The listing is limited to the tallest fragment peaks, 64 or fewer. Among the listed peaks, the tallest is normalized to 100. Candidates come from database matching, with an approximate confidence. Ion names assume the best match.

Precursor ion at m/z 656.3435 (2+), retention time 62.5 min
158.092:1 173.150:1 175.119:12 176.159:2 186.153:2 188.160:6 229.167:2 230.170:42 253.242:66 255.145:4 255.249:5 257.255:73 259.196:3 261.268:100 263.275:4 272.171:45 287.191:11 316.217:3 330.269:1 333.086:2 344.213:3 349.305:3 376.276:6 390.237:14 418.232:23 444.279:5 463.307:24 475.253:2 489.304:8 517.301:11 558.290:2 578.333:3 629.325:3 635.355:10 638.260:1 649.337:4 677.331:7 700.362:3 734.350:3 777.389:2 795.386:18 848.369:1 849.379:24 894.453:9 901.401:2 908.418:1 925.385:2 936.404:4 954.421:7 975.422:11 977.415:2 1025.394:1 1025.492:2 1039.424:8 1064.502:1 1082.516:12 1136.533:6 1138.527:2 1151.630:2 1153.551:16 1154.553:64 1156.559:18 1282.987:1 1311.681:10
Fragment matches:
y1+: 376.276
y2+: 463.307
y3+: 578.333
y4+: 635.355
y5+: 795.386
y6+: 894.453
y7+: 1025.492
b1+: 287.191
b2+: 418.232
b3+: 517.301
b4+: 677.331
b5+: 734.350
b6+: 849.379
b7+: 936.404
a1+: 259.196
a2+: 390.237
a3+: 489.304
a4+: 649.337
a7+: 908.418
parent+: 1311.681
internal C(cam)GD: 333.086
whole tag: 230.170
Leading candidate: (tmt)-GMVC(cam)GDSK(tmt)
Confidence in the match: 0.99
Competing matches: none found
Modified residues: a TMT 6/10/11-plex tag on the N-terminus, carbamidomethylation on C4 and a TMT 6/10/11-plex tag on K8; Calculated mass: 1310.6728 Da; Intensity explained: 32%; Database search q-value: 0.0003; Protein match: Elongation factor 1-alpha (EF1-alpha, Q6BD10); Position in protein: 323-330; Taxon: Mytilus galloprovincialis; Precursor neutral mass: 1310.672 Da; Residues whose order the peaks leave open: none

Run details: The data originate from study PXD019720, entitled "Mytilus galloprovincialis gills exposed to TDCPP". Source organism: Mytilus galloprovincialis. Conditions of this sample: run type: fraction series; material: gills; mixed conditions: control, solvent control (acetone) and TDCPP 10 µg/L at 7 and 28 days; extract: high pH reversed-phase peptide fraction; fraction: fraction 4. Digestion protease: trypsin. Mass spectrometer used: LTQ Orbitrap Elite.